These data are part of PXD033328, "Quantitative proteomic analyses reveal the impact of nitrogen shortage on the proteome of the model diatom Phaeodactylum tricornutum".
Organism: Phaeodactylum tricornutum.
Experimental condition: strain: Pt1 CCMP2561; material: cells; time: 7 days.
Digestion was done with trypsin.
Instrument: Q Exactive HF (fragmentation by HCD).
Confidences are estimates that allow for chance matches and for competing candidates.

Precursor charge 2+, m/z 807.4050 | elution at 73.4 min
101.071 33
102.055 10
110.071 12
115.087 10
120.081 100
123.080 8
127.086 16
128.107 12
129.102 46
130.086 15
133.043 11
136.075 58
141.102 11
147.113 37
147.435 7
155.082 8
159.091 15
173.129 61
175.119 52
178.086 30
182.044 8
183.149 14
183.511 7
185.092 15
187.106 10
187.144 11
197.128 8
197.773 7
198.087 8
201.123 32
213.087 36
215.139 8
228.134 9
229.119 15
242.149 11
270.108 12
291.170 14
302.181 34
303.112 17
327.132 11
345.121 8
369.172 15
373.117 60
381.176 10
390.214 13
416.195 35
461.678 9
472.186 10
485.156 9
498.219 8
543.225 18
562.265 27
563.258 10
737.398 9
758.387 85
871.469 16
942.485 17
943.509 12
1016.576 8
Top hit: TVPDC(+57.02)VALPVGN(+0.98)GWK
Match confidence: moderate, 80%
Precursor neutral mass: 1612.795 Da
Matched peaks: 758.387 = y7, 173.129 = a2, 373.117 = int. PDC(+57.02), 129.102 = y1-H2O, 147.113 = y1, 201.123 = b2, 562.265 = y5, 543.225 = int. PDC(+57.02)VA, 871.469 = y8, 130.086 = y1-NH3, 159.091 = imm(W), 390.214 = y3, 133.043 = imm(C(cam)), 472.186 = int. VPDC(+57.02)